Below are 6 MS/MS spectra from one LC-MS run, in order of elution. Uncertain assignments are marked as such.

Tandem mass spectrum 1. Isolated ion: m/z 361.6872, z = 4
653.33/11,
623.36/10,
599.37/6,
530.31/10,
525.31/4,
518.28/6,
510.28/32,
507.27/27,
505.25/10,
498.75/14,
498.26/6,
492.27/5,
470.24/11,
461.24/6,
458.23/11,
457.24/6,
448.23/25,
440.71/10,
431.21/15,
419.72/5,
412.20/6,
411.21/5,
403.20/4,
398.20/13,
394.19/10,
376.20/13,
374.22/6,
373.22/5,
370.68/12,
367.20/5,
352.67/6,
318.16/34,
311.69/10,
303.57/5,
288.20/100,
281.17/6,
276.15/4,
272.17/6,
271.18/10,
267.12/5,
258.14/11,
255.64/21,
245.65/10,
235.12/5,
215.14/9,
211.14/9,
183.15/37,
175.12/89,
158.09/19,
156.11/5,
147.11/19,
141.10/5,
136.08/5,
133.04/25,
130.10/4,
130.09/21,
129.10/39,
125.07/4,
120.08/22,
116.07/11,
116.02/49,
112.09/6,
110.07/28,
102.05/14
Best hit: unidentified

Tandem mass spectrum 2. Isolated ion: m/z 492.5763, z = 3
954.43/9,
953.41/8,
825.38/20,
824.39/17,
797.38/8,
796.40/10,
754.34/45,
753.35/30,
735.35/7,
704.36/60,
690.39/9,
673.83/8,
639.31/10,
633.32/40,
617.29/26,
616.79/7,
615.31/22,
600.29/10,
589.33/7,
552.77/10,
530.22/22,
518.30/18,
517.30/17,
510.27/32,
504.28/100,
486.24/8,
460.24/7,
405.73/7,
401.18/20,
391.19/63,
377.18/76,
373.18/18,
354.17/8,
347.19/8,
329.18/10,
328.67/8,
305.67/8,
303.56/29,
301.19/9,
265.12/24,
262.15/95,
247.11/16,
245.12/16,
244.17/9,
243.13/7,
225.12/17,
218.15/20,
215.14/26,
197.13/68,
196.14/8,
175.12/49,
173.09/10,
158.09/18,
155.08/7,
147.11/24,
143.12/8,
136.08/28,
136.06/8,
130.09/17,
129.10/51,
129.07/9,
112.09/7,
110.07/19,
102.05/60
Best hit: Q[Deamidated]IC[Carbamidomethyl]YGIIYGMGAK as its M+1 isotope - about even, 40% / ELREGTENERSR - less likely, 10%
Fragment ions, assuming the first:
mz,ion
102.05,a1
129.10,y1-H2O
130.09,y1-NH3
136.08,Y immonium
147.11,y1
215.14,a2
218.15,y2
225.12,b2-H2O
243.13,b2
486.24,prec-H2O 3+
616.79,y11 2+
617.29,y11 2+ isotope

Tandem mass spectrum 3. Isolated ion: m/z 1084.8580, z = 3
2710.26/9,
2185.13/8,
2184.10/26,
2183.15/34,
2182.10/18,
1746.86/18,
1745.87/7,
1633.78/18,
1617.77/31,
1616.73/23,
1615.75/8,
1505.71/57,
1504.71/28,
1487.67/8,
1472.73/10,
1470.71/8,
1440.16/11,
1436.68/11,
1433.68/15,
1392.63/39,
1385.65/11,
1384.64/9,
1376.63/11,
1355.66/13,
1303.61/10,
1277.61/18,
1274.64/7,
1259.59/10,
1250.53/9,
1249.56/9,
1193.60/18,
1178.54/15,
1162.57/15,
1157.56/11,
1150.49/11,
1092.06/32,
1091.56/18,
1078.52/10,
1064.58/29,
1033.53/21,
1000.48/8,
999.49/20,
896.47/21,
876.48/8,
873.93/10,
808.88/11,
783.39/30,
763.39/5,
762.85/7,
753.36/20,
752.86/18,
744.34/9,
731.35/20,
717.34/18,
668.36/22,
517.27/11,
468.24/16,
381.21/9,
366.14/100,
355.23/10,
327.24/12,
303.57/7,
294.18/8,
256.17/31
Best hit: VGVVQYSHEGTFEAIQ[Ammonia-loss]LDDERIDSLSSFK - about even, 50%
Fragment ions:
mz,ion
256.17,b3
294.18,y2
327.24,a4
355.23,b4
381.21,y3
468.24,y4
668.36,y6
717.34,b13 2+
744.34,b14-NH3 2+
752.86,b14 2+
753.36,b14 2+ isotope
783.39,y7
896.47,y8
999.49,b9
1157.56,b11
1376.63,y24-H2O 2+
1385.65,y24 2+
1433.68,b13
1436.68,b26 2+
1487.67,b14-NH3
1504.71,b14
1617.77,b15

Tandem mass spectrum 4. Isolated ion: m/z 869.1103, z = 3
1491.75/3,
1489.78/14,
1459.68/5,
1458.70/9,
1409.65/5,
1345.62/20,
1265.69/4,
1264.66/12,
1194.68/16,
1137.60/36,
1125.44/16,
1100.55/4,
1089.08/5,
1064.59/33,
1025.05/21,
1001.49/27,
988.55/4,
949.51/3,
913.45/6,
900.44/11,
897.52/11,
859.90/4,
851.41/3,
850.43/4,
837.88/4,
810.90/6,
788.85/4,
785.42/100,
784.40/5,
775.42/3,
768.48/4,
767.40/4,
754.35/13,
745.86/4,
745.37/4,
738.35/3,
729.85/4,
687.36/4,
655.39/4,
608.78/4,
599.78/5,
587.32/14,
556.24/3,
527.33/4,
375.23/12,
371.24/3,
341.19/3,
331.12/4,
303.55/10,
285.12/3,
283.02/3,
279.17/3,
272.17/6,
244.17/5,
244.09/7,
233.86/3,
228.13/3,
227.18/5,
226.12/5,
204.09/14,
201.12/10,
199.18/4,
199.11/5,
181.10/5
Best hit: GDASPGAPPRLGELWVTDPTPDSLR as its M+1 isotope - highly likely, 90%
Molecular formula: C114H178N32O38; Order not fixed by the main ion series: G1-A3, G6-A7, P8-W15, P19-T20, P21-D22, S23-R25
Fragment ions:
mz,ion
181.10,internal-PT-H2O
199.11,internal-PT
201.12,internal-VT
226.12,internal-PGA
244.09,b3
331.12,b4
375.23,y3
556.24,b7
587.32,y5
767.40,y7-H2O
784.40,y14-H2O 2+
785.42,y7
900.44,y8
1001.49,y9
1025.05,y18 2+
1089.08,y20 2+
1100.55,y10
1137.60,y21 2+

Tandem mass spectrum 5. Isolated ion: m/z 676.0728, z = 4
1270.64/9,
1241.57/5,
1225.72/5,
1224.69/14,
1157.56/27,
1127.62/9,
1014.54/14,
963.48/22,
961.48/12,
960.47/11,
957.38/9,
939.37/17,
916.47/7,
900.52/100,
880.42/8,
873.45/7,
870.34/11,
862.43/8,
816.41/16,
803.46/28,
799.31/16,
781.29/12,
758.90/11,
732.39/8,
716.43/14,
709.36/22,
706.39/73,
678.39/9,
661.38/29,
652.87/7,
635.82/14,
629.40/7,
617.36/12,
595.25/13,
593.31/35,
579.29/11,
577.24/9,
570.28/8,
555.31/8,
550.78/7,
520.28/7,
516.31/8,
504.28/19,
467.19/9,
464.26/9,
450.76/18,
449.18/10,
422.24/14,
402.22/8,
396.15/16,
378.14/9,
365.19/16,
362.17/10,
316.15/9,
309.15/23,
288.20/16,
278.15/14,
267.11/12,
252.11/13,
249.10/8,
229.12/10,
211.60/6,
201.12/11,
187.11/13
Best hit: EHEAQSN[Deamidated]ASLDVFLGHTNVEELMK as its M+2 isotope - highly likely, 85%
Molecular formula: C115H179N31O42S; Order not fixed by the main ion series: E1-H2, S6-A8, S9-L10, N18-E20, E21-L22, M23-K24
Fragment ions:
mz,ion
249.10,b2-H2O
267.11,b2
278.15,y2
316.15,internal-SLD
362.17,internal-DVF
378.14,b3-H2O
396.15,b3
449.18,b4-H2O
467.19,b4
520.28,y4
550.78,y9 2+
570.28,y10-H2O 2+
577.24,b5-H2O
579.29,y10 2+
595.25,b5
635.82,y11 2+
709.36,y12 2+
758.90,y13 2+
816.41,y14 2+
862.43,y7
916.47,y16 2+
963.48,y8
1157.56,y10
1270.64,y11

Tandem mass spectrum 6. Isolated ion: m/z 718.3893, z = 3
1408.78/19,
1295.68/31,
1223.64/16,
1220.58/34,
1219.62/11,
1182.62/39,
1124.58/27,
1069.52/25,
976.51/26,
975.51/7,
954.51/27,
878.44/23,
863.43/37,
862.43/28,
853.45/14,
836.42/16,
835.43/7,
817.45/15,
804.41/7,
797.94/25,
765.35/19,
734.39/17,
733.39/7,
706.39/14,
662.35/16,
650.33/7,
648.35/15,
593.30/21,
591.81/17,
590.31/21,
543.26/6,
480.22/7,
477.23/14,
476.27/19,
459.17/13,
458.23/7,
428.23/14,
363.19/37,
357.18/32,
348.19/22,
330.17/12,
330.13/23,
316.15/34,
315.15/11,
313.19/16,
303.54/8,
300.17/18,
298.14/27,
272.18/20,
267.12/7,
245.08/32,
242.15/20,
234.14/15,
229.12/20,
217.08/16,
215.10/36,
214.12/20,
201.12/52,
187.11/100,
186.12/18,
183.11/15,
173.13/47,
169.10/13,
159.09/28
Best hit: SIQSGPLKISSVSEVM[Oxidation]KESK as its M+3 isotope - less likely, 30%
Fragment ions:
mz,ion
173.13,a2
183.11,b2-H2O
201.12,b2
234.14,y2
363.19,y3
477.23,y8 2+
734.39,y13 2+
975.51,y18 2+

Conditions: This sample is of Homo sapiens origin. Human aortic valve leaflets from heart transplant donors (controls) and from patients with calcific aortic valve disease, the latter split into noncalcified and calcified regions, were profiled by extracellular matrix proteomics to study hyalectan remodelling. This dataset holds the guanidine hydrochloride (core matrisome) extracts. The sample: material: aortic valve leaflet; extract: 4 M guanidine hydrochloride extract (core matrisome), deglycosylated. The proteins had been digested by trypsin. The instrument in this experiment was Q Exactive HF; ions were fragmented by HCD.